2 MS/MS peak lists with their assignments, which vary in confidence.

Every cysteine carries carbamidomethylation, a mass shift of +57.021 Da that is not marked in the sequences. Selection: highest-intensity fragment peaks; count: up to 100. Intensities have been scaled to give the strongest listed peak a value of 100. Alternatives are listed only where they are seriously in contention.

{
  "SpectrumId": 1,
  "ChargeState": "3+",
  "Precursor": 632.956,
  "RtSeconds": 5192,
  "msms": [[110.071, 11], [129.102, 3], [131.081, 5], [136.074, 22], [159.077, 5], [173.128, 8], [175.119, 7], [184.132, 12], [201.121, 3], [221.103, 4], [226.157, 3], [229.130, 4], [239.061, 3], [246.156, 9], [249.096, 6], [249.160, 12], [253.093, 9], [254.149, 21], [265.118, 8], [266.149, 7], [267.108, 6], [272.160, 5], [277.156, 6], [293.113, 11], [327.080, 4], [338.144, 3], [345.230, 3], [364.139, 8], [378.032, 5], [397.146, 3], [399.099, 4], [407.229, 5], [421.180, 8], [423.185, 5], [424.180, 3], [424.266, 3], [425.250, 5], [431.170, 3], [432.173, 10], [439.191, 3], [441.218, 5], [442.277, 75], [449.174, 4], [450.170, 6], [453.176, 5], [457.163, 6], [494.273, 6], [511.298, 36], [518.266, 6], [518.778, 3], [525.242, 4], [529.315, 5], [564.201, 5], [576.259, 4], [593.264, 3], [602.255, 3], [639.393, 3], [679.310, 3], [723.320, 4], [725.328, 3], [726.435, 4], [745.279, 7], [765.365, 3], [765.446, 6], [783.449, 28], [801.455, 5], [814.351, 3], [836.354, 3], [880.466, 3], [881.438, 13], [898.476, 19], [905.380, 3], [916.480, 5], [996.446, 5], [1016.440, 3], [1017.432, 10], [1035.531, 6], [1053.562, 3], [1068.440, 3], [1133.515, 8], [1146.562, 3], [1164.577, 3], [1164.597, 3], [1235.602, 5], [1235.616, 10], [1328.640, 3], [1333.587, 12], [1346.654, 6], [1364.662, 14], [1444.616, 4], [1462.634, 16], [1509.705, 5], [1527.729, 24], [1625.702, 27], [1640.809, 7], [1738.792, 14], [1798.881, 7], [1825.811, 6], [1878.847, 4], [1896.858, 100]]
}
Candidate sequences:
1. ASLYEAEHDGSKS(ph)PVAR (0.75)
2. ASLYEAEHDGS(ph)KSPVAR (0.20)
Observed mass: 1895.846 Da
Peak assignments under the best match: [(1896.858, "prec"), (442.277, "y(4)"), (511.298, "y(5)-H3PO4"), (783.449, "y(8)-H3PO4"), (1625.702, "y(14)"), (1527.729, "y(14)-H3PO4"), (136.074, "imm. Y"), (254.149, "b(3)-H2O"), (898.476, "y(9)-H3PO4"), (1462.634, "y(13)"), (1364.662, "y(13)-H3PO4"), (1738.792, "y(15)"), (881.438, "y(8)"), (249.160, "internal LY-CO"), (1333.587, "y(12)"), (110.071, "imm. H"), (293.113, "internal YE"), (1235.616, "y(12)-H3PO4"), (253.093, "internal HD"), (246.156, "y(2)"), (265.118, "internal YE-CO"), (1133.515, "y(10)"), (1640.809, "y(15)-H3PO4"), (175.119, "y(1)"), (1825.811, "y(16)"), (1035.531, "y(10)-H3PO4"), (267.108, "internal EH"), (277.156, "internal LY"), (518.266, "y(10)-H3PO4++"), (131.081, "a(2)"), (425.250, "y(4)-NH3"), (996.446, "y(9)"), (272.160, "b(3)"), (159.077, "b(2)"), (453.176, "internal AEHD"), (441.218, "y(8)++"), (726.435, "y(7)-H3PO4"), (1444.616, "y(13)-H2O"), (229.130, "y(2)-NH3"), (723.320, "y(13)-NH3++"), (679.310, "b(13)-H3PO4++"), (1164.577, "y(11)-H3PO4"), (639.393, "y(6)-H3PO4"), (397.146, "internal HDGS"), (1016.440, "b(9)"), (345.230, "y(3)"), (338.144, "internal AEH"), (424.266, "y(4)-H2O")]

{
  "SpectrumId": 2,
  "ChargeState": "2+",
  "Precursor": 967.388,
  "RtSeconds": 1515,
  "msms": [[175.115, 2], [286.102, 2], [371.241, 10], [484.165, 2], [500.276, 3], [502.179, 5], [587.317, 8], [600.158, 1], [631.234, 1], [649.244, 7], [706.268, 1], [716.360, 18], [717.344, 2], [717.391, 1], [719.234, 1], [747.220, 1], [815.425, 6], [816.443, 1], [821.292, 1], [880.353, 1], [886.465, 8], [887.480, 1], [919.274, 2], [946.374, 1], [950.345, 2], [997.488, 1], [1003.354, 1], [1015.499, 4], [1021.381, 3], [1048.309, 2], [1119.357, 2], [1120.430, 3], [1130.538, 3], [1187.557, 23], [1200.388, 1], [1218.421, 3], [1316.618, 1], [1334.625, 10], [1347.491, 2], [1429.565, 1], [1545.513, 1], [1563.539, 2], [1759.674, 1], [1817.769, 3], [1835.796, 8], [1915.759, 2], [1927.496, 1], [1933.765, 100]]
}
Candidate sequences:
1. SSES(ph)EFGDEAVESEPVR (0.60)
2. S(ph)SESEFGDEAVESEPVR (0.30)
3. SS(ph)ESEFGDEAVESEPVR (0.10)
Observed mass: 1932.761 Da
Peak assignments under the best match: [(1933.765, "prec"), (1187.557, "y(11)"), (716.360, "y(6)"), (371.241, "y(3)"), (1334.625, "y(12)"), (587.317, "y(5)"), (886.465, "y(8)"), (649.244, "b(6)-H3PO4"), (815.425, "y(7)"), (502.179, "b(5)-H3PO4"), (1015.499, "y(9)"), (1021.381, "b(10)-H3PO4"), (1218.421, "b(11)"), (1130.538, "y(10)"), (1119.357, "b(10)"), (919.274, "b(8)"), (950.345, "b(9)-H3PO4"), (286.102, "b(3)-H2O"), (1048.309, "b(9)"), (1563.539, "b(14)"), (747.220, "b(6)"), (1759.674, "b(16)"), (719.234, "a(6)"), (1316.618, "y(12)-H2O"), (600.158, "b(5)"), (706.268, "b(7)-H3PO4"), (821.292, "b(8)-H3PO4"), (880.353, "y(15)++"), (997.488, "y(9)-H2O"), (1545.513, "b(14)-H2O")]

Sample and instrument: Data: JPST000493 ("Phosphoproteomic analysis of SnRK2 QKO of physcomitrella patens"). Digestion: trypsin. The spectra were recorded on TripleTOF 5600.